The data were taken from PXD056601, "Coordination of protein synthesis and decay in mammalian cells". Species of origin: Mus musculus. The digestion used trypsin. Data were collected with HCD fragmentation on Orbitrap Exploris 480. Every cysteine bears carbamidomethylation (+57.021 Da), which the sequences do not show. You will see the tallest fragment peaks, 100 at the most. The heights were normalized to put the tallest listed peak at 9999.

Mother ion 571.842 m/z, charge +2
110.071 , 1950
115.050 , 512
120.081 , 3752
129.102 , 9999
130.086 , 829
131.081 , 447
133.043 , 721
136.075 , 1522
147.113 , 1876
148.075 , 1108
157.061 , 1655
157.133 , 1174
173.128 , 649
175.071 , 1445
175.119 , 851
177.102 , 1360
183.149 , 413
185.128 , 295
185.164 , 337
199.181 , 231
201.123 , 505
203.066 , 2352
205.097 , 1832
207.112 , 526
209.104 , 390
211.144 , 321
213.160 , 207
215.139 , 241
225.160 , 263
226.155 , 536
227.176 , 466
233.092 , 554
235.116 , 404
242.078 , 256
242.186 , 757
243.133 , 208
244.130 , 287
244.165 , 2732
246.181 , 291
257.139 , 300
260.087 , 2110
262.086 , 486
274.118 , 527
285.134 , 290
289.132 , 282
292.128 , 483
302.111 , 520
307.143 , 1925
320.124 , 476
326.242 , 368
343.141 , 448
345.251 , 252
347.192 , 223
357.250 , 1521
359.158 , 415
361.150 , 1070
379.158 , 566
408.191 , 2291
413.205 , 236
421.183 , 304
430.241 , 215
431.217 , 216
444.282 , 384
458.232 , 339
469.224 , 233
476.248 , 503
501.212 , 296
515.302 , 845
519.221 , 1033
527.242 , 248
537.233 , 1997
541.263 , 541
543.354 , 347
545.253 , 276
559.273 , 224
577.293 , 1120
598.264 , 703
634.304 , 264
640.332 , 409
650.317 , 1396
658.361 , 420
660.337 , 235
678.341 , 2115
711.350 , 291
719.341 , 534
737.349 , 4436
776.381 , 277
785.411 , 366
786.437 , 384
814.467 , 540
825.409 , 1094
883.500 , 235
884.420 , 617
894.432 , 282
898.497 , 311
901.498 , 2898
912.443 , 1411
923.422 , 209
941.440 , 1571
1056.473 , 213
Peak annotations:
m/z 147.113: y1
m/z 244.165: y2
m/z 357.250: y3
m/z 444.282: y4
m/z 543.354: y5
m/z 814.467: y8
m/z 901.498: y9
m/z 515.302: y10^2+
m/z 242.186: b2
m/z 786.437: b8
m/z 129.102: y1-18
m/z 130.086: y1-17
m/z 226.155: y2-18
m/z 225.160: b2-17
Best match: LKSGVDVSLPK
Probability: 99%
Modified residues: none
Formula: C51H91N13O16
Backbone bonds with an ion: 8 of 10
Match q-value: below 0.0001
Protein: AHNAK nucleoprotein (Ahnak, E9Q616)
Protein's organism: Mus musculus
Measured neutral mass: 1141.669 Da